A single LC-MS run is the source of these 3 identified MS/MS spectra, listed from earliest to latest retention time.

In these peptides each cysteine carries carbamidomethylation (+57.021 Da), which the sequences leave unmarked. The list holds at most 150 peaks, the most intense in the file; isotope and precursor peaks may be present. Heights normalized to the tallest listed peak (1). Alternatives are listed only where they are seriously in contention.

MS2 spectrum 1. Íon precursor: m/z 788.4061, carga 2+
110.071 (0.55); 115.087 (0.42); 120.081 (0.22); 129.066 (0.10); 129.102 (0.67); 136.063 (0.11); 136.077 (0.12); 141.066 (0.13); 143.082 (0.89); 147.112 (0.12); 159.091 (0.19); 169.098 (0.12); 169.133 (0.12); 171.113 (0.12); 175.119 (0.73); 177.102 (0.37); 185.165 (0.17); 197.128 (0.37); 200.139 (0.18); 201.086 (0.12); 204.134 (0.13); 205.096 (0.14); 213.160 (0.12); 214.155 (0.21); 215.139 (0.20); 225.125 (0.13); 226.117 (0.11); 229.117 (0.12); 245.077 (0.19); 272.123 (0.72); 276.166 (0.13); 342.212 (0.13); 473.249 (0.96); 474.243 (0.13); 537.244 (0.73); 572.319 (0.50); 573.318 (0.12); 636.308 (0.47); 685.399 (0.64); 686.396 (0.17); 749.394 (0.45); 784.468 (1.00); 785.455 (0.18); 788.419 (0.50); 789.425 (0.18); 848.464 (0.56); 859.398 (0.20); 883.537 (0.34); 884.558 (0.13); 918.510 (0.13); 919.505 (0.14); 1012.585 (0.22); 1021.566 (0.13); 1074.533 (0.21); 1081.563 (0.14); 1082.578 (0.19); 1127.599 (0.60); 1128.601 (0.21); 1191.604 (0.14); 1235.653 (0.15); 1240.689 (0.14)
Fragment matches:
175.12,y1 +R
276.17,y2 +T
537.24,y5 +GGM[+15.9949]
636.31,y6 +V
749.39,y7 +L
848.46,y8 +V
1191.60,y11 +DEV
143.08,b2 +AA
272.12,b3 +E
685.40,y7-64
784.47,y8-64
883.54,y9-64
1127.60,y11-64
1240.69,y12-64
115.09,a2
686.40,y7-64 isotope
1128.60,y11-64 isotope
Leading candidate: AAEIDEVVLVGGM[+15.9949]TR (99%)
Molecular formula: C66H114N18O24S
Calculated monoisotopic mass: 1574.7974 Da

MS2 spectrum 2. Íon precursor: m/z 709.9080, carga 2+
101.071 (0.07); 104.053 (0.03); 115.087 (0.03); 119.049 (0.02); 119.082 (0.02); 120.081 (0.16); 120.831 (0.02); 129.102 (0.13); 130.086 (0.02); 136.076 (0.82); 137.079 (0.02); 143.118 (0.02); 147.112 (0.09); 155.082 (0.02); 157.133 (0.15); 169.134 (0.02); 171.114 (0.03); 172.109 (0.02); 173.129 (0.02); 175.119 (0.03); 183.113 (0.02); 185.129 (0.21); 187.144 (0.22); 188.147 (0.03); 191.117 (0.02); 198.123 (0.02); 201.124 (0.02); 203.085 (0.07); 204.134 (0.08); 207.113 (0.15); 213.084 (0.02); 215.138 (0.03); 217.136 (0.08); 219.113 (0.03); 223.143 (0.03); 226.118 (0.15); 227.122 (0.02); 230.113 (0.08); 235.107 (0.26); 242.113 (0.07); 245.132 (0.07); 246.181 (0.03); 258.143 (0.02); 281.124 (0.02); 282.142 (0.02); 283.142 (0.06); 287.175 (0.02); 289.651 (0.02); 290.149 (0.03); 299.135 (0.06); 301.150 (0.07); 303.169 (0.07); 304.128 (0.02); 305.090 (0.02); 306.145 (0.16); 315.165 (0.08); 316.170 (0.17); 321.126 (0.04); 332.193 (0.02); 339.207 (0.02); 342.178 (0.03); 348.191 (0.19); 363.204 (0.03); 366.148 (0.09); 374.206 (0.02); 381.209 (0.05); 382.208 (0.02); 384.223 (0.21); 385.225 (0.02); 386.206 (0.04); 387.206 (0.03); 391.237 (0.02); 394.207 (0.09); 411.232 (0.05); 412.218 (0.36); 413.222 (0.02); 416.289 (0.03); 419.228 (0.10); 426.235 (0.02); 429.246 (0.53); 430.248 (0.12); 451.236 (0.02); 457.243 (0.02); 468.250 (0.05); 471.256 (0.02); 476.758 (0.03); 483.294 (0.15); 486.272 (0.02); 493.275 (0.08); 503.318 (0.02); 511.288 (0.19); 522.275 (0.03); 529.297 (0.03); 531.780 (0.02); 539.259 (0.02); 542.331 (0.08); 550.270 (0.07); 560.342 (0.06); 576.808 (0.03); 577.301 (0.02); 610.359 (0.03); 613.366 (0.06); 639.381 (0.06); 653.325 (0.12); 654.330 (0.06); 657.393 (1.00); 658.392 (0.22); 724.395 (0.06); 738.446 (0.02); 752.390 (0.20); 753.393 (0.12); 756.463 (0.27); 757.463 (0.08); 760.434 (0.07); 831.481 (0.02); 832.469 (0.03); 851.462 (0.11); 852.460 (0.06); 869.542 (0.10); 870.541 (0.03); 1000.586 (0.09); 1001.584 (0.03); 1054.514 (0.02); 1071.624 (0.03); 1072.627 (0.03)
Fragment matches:
147.11,y1 +K
246.18,y2 +V
416.29,y4 +GL
503.32,y5 +S
560.34,y6 +G
657.39,y7 +P
756.46,y8 +V
869.54,y9 +I
1000.59,y10 +M
1071.62,y11 +A
185.13,b2 +LA
348.19,b3 +Y
419.23,b4 +A
550.27,b5 +M
129.10,y1-18
130.09,y1-17
542.33,y6-18
639.38,y7-18
738.45,y8-18
157.13,a2
391.24,a4
522.28,a5
242.11,internal PGS
258.14,internal SGL
299.14,internal PGSG
306.15,internal AYA
315.17,internal GSGL
316.17,internal AMI
366.15,internal YAM
412.22,internal PGSGL
511.29,internal PGSGLV
104.05,immonium M
136.08,immonium Y
137.08,immonium Y isotope
413.22,internal PGSGL isotope
658.39,y7 isotope
757.46,y8 isotope
870.54,y9 isotope
1001.58,y10 isotope
1072.63,y11 isotope
Leading candidate: LAYAMIVPGSGLVK (99%)
Molecular formula: C66H111N15O17S
Calculated monoisotopic mass: 1417.8003 Da

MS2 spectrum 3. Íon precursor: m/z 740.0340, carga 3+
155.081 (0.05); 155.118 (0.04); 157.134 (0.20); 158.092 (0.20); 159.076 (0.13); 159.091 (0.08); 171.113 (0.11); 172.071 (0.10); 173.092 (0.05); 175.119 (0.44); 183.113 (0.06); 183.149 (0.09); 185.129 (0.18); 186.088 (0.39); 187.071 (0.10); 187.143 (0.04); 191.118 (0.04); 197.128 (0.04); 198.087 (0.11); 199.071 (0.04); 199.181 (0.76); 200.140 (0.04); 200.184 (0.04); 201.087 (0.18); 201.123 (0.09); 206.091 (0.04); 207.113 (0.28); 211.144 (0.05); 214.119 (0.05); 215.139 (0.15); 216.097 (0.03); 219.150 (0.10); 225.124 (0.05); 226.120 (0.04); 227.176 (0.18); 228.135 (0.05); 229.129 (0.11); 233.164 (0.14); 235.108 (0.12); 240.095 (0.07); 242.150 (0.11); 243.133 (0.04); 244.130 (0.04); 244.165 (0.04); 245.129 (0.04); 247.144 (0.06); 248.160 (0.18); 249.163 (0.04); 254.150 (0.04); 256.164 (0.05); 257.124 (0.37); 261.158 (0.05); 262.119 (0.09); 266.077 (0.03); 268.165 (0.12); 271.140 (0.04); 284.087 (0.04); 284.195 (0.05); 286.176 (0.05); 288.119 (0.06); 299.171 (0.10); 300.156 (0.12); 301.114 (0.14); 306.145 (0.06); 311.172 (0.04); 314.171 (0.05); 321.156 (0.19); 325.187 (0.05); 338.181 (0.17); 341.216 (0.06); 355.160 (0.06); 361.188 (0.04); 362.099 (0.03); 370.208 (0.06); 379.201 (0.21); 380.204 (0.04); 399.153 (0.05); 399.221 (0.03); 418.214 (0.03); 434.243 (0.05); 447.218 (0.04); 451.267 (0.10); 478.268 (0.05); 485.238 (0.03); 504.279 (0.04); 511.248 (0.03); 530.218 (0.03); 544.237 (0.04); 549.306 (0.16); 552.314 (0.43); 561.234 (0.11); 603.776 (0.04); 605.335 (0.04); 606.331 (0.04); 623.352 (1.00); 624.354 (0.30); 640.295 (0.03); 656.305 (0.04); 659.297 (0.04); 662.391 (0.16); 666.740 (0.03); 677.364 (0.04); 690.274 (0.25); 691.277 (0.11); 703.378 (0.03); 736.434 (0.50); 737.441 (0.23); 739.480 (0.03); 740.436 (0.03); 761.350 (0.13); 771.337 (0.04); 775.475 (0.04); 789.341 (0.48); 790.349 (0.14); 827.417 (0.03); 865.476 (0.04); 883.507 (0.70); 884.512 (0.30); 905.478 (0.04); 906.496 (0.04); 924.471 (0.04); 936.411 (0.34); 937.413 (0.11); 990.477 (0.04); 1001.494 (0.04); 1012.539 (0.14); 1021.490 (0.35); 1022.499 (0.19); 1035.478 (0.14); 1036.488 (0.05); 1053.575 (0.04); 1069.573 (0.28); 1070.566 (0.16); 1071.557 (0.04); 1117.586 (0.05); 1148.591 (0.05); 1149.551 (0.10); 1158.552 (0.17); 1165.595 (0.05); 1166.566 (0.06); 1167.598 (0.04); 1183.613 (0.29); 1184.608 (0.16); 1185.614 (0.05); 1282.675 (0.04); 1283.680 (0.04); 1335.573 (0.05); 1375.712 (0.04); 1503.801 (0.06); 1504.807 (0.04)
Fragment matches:
175.12,y1 +R
338.18,y2 +Y
451.27,y3 +L
552.31,y4 +T
623.35,y5 +A
1282.68,y11
244.13,b2 +KD
561.23,b5 +DMA
690.27,b6 +E
789.34,b7 +V
936.41,b8 +F
158.09,y1-17
321.16,y2-17
434.24,y3-17
605.34,y5-18
606.33,y5-17
226.12,b2-18
771.34,b7-18
761.35,a7
268.17,internal ATL-18
286.18,internal ATL
300.16,internal AEV
301.11,internal NGE
362.10,internal DDM
624.35,y5 isotope
691.28,b6 isotope
790.35,b7 isotope
937.41,b8 isotope
1283.68,y11 isotope
Leading candidate: KDDMAEVFINGEFVATLYR (99%)
Molecular formula: C100H152N24O31S
Calculated monoisotopic mass: 2217.0776 Da

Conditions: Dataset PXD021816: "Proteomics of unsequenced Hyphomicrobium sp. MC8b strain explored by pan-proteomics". Sample from Hyphomicrobium sp. MC8b. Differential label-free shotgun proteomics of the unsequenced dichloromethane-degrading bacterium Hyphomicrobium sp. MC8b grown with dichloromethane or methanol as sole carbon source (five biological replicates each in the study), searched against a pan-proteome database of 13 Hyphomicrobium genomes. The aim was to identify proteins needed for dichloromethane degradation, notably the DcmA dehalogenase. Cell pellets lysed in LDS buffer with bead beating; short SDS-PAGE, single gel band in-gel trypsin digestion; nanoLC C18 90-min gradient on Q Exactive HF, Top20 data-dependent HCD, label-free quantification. Protein cleavage by trypsin. Instrument = Q Exactive HF.